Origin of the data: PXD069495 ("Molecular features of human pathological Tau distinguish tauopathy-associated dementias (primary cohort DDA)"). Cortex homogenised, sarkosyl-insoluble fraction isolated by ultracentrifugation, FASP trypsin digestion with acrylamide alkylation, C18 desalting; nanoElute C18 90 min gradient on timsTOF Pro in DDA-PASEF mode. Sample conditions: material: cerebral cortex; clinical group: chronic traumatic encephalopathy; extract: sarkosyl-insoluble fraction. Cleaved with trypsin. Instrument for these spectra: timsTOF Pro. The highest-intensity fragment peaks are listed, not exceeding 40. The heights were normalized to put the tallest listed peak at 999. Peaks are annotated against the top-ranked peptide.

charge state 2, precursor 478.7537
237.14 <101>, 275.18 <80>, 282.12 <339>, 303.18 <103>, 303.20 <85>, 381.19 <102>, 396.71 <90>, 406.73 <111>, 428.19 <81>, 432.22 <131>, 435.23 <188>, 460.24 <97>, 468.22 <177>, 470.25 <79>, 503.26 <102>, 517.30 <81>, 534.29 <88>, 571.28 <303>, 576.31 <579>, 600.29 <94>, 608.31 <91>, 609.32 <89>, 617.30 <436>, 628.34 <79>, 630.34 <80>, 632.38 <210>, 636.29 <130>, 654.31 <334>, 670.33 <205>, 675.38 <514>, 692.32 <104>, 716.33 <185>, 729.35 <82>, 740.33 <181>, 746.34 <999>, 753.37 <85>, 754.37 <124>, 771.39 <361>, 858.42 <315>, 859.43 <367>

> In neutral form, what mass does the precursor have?
That works out to 955.493 Da: (m/z − 1.00728) × 2.

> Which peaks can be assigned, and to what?
303.20 is y3 +VGK | 576.31 is y5 +SW | 675.38 is y6 +V | 406.73 is y7++ +H | 435.23 is y8++ +G | 282.12 is b3 +SGH | 381.19 is b4 +V | 468.22 is b5 +S | 654.31 is b6 +W | 753.37 is b7 +V | 636.29 is b6-H2O

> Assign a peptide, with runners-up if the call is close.
* SGHVSWVGK [99%]